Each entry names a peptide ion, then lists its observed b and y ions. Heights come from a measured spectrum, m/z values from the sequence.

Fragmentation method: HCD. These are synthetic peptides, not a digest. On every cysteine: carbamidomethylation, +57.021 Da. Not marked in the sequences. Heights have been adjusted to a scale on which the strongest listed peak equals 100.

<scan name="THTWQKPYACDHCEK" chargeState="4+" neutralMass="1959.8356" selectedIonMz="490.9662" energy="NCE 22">
<mass_to_charge>239.1139 393.8234 574.9169 590.2315 654.2994</mass_to_charge>
<intensity>33 33 83 100 17</intensity>
<ann>"b2" "y9 3+" "y13 3+" "y9 2+" "b5"</ann>
</scan>

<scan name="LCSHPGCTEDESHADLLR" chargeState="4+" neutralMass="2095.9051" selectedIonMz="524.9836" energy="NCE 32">
<mass_to_charge>175.1190 274.1220 288.2030 362.7086 401.2871 406.2247 406.6625 470.7460 498.2129 516.3140 528.2595 533.9071 579.5934 587.3511 592.7808 608.6041 643.3046 661.9476 723.3199 724.4100 751.8306 800.3570 811.4421 848.8199 868.8865 940.4847 1055.5116 1184.5542 1285.6019</mass_to_charge>
<intensity>12 7 4 21 18 15 2 7 9 16 14 30 15 44 9 15 10 88 12 13 24 100 14 2 2 6 8 5 4</intensity>
<ann>"y1" "b2" "y2" "y6 2+" "y3" "y7 2+" "b7 2+" "y8 2+" "b4" "y4" "y9 2+" "y14 3+" "y15 3+" "y5" "y10 2+" "y16 3+" "y11 2+" "y17 3+" "y12 2+" "y6" "y13 2+" "y14 2+" "y7" "b15 2+" "y15 2+" "y8" "y9" "y10" "y11"</ann>
</scan>

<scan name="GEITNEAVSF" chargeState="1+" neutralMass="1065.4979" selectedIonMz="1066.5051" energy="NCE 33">
<mass_to_charge>187.0713 253.1183 300.1554 401.2031 515.2460 644.2886 715.3257 814.3941</mass_to_charge>
<intensity>58 35 81 71 82 100 69 42</intensity>
<ann>"b2" "y2" "b3" "b4" "b5" "b6" "b7" "b8"</ann>
</scan>

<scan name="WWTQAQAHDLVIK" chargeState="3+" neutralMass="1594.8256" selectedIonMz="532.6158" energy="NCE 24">
<mass_to_charge>147.1128 260.1969 362.7213 373.1659 398.2398 462.2691 472.3493 497.7876 561.8170 587.3763 612.3408 619.2911 668.8253 705.3804 724.4352 725.3673 795.4723 923.5309 994.5680</mass_to_charge>
<intensity>6 5 2 12 1 1 2 6 8 2 100 1 1 38 4 47 5 3 5</intensity>
<ann>"y1" "y2" "y6 2+" "b2" "y7 2+" "y8 2+" "y4" "y9 2+" "y10 2+" "y5" "y11 2+" "b10 2+" "b11 2+" "y12 2+" "y6" "b12 2+" "y7" "y8" "y9"</ann>
</scan>

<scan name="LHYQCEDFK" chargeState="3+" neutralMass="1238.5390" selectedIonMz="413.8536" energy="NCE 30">
<mass_to_charge>147.1128 251.1503 271.6397 294.1812 349.6443 351.6550 409.2082 414.2136 538.2507 542.2722 698.2814 702.3028</mass_to_charge>
<intensity>47 100 15 94 2 1 40 94 24 30 13 4</intensity>
<ann>"y1" "b2" "b4 2+" "y2" "y5 2+" "b5 2+" "y3" "b3" "y4" "b4" "y5" "b5"</ann>
</scan>

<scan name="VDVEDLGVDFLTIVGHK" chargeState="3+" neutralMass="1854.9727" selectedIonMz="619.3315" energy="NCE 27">
<mass_to_charge>147.1128 215.1026 284.1717 314.1711 327.7003 341.1932 384.2423 440.2616 443.2137 457.7766 515.2900 553.3456 558.2406 564.8242 593.3350 649.8770 654.3933 671.3246 707.3904 728.3461 767.4774 771.9117 821.4460 827.4146 878.9594 914.5458 942.4415 1029.5728 1089.5099 1128.6411 1185.6626 1202.5940 1298.7467 1413.7737</mass_to_charge>
<intensity>6 100 6 23 5 32 3 27 9 4 11 19 8 7 50 35 59 7 78 18 29 88 93 5 65 24 10 68 5 14 45 1 7 6</intensity>
<ann>"y1" "b2" "y2" "b3" "y6 2+" "y3" "y7 2+" "y4" "b4" "y8 2+" "y9 2+" "y5" "b5" "y10 2+" "y11 2+" "y12 2+" "y6" "b6" "y13 2+" "b7" "y7" "y14 2+" "y15 2+" "b8" "y16 2+" "y8" "b9" "y9" "b10" "y10" "y11" "b11" "y12" "y13"</ann>
</scan>

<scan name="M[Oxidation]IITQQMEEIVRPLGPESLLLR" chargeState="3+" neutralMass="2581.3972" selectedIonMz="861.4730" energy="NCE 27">
<mass_to_charge>261.1267 374.2108 475.2585 547.8320 625.8826 675.4168 731.3756 731.9589 796.4802 849.9495 926.5217 990.5510 1054.5802 1094.6569 1105.1041 1161.6461</mass_to_charge>
<intensity>31 34 3 3 7 7 7 7 5 3 24 25 20 7 100 63</intensity>
<ann>"b2" "b3" "b4" "y10 2+" "y11 2+" "y12 2+" "b6" "y13 2+" "y14 2+" "b14 2+" "y16 2+" "y17 2+" "y18 2+" "y10" "y19 2+" "y20 2+"</ann>
</scan>

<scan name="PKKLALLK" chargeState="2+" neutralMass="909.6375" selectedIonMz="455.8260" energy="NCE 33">
<mass_to_charge>147.1128 226.1550 260.1969 326.2312 343.2522 354.2500 373.2809 382.7733 407.2997 444.3181 467.3340 538.3712 557.4021 651.4552 685.4971 764.5392 813.5920</mass_to_charge>
<intensity>64 39 25 8 2 8 12 8 21 22 8 11 39 31 100 19 45</intensity>
<ann>"y1" "b2" "y2" "b6 2+" "y6 2+" "b3" "y3" "b7 2+" "y7 2+" "y4" "b4" "b5" "y5" "b6" "y6" "b7" "y7"</ann>
</scan>

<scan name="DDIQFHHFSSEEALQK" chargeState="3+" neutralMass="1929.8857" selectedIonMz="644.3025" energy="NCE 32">
<mass_to_charge>147.1128 231.0612 275.1714 344.1452 388.2554 447.1987 459.2926 472.2038 519.7587 520.7328 564.2489 588.2882 607.7649 619.2722 656.8177 672.2862 717.3777 730.3519 736.8075 756.3311 772.3260 794.3812 804.4098 828.8681 850.9232 891.4418 892.8973 893.3900 908.4366 1038.5103 1127.4905 1175.5691 1214.5225 1312.6281 1343.5651 1459.6964 1472.6077 1543.6448 1656.7289</mass_to_charge>
<intensity>63 100 55 46 27 13 38 17 4 10 17 66 8 11 80 21 17 79 73 17 73 73 46 7 44 79 1 28 6 62 3 54 1 6 1 1 3 4 3</intensity>
<ann>"y1" "b2" "y2" "b3" "y3" "b7 2+" "y4" "b4" "y9 2+" "b8 2+" "b9 2+" "y10 2+" "b10 2+" "b5" "y11 2+" "b11 2+" "y6" "y12 2+" "b12 2+" "b6" "b13 2+" "y13 2+" "y7" "b14 2+" "y14 2+" "y8" "b15 2+" "b7" "y15 2+" "y9" "b9" "y10" "b10" "y11" "b11" "y12" "b12" "b13" "b14"</ann>
</scan>